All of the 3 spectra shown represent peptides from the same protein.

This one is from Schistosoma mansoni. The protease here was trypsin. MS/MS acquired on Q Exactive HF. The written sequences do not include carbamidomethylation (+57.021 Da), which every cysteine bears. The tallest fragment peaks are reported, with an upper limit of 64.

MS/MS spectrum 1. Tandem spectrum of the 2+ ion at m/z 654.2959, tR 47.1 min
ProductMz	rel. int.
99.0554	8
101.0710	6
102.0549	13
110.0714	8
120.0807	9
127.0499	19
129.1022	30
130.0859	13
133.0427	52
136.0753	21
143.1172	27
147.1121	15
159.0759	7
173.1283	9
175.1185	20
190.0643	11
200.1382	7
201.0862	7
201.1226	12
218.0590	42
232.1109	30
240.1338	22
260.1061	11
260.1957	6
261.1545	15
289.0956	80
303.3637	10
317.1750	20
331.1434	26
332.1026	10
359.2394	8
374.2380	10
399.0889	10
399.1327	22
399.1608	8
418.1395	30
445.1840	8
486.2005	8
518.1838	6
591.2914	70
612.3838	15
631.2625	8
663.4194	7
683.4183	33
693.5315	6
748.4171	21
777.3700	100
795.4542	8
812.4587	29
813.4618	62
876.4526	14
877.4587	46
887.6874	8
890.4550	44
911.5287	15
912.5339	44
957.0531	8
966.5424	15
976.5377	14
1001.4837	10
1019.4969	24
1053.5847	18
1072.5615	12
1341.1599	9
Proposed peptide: CGAELWGCNIK
How sure: 99%
Peak assignments: y1 +K at 147.1121, y2 +I at 260.1957, y3 +N at 374.2380, y5 +GC at 591.2914, y6 +W at 777.3700, y7 +L at 890.4550, y8 +E at 1019.4969, b2 +CG at 218.0590, b3 +A at 289.0956, b4 +E at 418.1395, y1-H2O at 129.1022, y1-NH3 at 130.0859, y8-H2O at 1001.4837, a1 at 133.0427, a2 at 190.0643, int. GCN at 332.1026, int. GCNI at 445.1840, int. WGCN at 518.1838, imm. E at 102.0549

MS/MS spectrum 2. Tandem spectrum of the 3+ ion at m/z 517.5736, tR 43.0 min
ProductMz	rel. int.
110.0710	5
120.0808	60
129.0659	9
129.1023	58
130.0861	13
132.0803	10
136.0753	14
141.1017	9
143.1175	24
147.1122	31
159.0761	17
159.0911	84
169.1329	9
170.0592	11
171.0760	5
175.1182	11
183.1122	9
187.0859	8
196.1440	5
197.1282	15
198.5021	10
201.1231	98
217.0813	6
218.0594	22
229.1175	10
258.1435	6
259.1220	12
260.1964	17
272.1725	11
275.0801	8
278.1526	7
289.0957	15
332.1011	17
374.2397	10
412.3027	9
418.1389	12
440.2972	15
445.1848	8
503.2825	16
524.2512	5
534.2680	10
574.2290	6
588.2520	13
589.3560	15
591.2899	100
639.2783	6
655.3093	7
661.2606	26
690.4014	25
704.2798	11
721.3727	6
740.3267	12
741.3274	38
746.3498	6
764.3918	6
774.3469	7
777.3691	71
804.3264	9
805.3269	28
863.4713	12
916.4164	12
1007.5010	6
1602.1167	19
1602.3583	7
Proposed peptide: DKCGAELWGCNIK
How sure: 99%
Peak assignments: y1 +K at 147.1122, y2 +I at 260.1964, y3 +N at 374.2397, y4 +C at 534.2680, y5 +G at 591.2899, y6 +W at 777.3691, b6 at 661.2606, b7 +L at 774.3469, y1-H2O at 129.1023, y1-NH3 at 130.0861, y4-NH3^2 at 259.1220, a7 at 746.3498, int. CGA at 289.0957, int. GCN at 332.1011, int. CGAE at 418.1389, int. GCNI at 445.1848, imm. W at 159.0911

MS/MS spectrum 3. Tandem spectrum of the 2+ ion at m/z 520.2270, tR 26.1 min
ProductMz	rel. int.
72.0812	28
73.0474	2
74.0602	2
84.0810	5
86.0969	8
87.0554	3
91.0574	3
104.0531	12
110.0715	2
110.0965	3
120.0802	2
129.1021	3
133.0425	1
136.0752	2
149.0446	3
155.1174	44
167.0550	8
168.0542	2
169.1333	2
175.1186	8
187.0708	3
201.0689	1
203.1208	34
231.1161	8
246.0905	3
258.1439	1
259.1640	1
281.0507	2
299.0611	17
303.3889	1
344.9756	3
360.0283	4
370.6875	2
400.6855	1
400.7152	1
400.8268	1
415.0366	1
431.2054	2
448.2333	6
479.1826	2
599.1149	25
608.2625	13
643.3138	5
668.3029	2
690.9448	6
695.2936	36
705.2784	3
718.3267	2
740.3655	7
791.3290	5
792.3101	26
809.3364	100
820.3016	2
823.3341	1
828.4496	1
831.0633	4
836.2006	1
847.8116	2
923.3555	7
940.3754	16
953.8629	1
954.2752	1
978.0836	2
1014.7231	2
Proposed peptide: VMNSCCLR
How sure: 99%
Peak assignments: y1 +R at 175.1186, y3 +CL at 448.2333, y4 +C at 608.2625, y5 +S at 695.2936, y6 +N at 809.3364, y7 +M at 940.3754, b2 +VM at 231.1161, y3-NH3 at 431.2054, y6-H2O at 791.3290, y6-NH3 at 792.3101, y7-NH3 at 923.3555, a2 at 203.1208, int. MN at 246.0905, imm. V at 72.0812, imm. L/I at 86.0969, imm. N at 87.0554, imm. M at 104.0531, imm. C(cam) at 133.0425

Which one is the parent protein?
Venom protein (G4VNL7).

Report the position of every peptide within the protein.
VMNSCCLR (68-75), DKCGAELWGCNIK (94-106), CGAELWGCNIK (96-106).

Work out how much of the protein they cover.
Coverage = 21/134 residues = 16%.